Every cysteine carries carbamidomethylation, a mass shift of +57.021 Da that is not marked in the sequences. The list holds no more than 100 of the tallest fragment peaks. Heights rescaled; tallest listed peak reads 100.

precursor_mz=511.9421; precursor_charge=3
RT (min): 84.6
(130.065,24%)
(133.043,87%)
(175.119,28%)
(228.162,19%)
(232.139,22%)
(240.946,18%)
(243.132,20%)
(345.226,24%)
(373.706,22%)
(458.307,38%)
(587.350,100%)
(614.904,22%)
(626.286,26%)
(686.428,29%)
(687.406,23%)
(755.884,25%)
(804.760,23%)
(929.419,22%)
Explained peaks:
133.04: C(cam) immonium
175.12: y1
232.14: y2
243.13: EL internal
345.23: y3
458.31: y4
587.35: y5
686.43: y6
Putative IDs:
#1 TSVTWLCVELLGR (99%)
Formula: C68H112N18O20S
Theoretical neutral mass: 1532.8021 Da
Error: +1.5 ppm
Intensity explained: 61%
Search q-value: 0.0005
Taxon: Helicobacter pylori
Observed mass: 1532.804 Da

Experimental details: Conditions of this sample: organism: Helicobacter pylori. enzyme=trypsin.